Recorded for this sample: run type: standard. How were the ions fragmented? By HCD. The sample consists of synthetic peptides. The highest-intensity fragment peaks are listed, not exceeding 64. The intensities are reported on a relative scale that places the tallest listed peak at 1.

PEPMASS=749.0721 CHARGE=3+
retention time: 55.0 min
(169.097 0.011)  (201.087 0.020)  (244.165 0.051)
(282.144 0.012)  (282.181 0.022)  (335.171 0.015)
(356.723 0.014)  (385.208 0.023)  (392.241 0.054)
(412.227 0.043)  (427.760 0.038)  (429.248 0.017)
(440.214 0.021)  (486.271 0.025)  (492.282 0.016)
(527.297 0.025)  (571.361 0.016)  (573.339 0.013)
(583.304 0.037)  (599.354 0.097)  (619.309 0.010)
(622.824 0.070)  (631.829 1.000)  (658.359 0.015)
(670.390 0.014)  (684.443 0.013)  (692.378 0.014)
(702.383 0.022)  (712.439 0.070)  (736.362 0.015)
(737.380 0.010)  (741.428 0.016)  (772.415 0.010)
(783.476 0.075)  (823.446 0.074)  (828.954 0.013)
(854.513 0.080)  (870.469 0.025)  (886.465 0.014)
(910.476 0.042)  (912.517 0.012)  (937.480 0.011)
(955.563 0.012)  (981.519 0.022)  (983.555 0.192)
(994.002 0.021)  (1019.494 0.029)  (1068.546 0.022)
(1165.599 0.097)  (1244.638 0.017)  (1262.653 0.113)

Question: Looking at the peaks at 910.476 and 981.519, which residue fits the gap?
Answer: The gap equals 71.043 and corresponds to alanine (A), which has a residue mass of 71.037.

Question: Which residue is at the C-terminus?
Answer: Lysine, symbol K.

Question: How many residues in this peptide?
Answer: It contains 22 residues.

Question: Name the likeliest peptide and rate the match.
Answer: PAIFGILAAEPPSASPQAPWPK (0.99)

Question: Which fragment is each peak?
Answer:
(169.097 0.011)[b2]  (201.087 0.020)[internal-AE]  (244.165 0.051)[y2]
(282.144 0.012)[internal-PPS]  (282.181 0.022)[b3]  (335.171 0.015)[unknown]
(356.723 0.014)[unknown]  (385.208 0.023)[internal-LAAE]  (392.241 0.054)[unknown]
(412.227 0.043)[y7²⁺]  (427.760 0.038)[unknown]  (429.248 0.017)[b4]
(440.214 0.021)[internal-PPSAS]  (486.271 0.025)[b5]  (492.282 0.016)[unknown]
(527.297 0.025)[y4]  (571.361 0.016)[a6]  (573.339 0.013)[unknown]
(583.304 0.037)[y11²⁺]  (599.354 0.097)[b6]  (619.309 0.010)[unknown]
(622.824 0.070)[y12-H2O²⁺]  (631.829 1.000)[y12²⁺]  (658.359 0.015)[unknown]
(670.390 0.014)[unknown]  (684.443 0.013)[a7]  (692.378 0.014)[unknown]
(702.383 0.022)[unknown]  (712.439 0.070)[b7]  (736.362 0.015)[unknown]
(737.380 0.010)[unknown]  (741.428 0.016)[unknown]  (772.415 0.010)[unknown]
(783.476 0.075)[b8]  (823.446 0.074)[y7]  (828.954 0.013)[unknown]
(854.513 0.080)[b9]  (870.469 0.025)[unknown]  (886.465 0.014)[unknown]
(910.476 0.042)[y8]  (912.517 0.012)[unknown]  (937.480 0.011)[unknown]
(955.563 0.012)[a10]  (981.519 0.022)[y9]  (983.555 0.192)[b10]
(994.002 0.021)[unknown]  (1019.494 0.029)[unknown]  (1068.546 0.022)[y10]
(1165.599 0.097)[y11]  (1244.638 0.017)[y12-H2O]  (1262.653 0.113)[y12]

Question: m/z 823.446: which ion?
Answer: At m/z 823.446: y7, corresponding to the last 7 residues (PQAPWPK), charge 1+.

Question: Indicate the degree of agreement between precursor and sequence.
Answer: Theoretical m/z = 749.0720, thus error = +0.1 ppm.

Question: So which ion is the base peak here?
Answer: m/z 631.829 is due to y12²⁺, that is, the last 12 residues (PPSASPQAPWPK), charge 2+.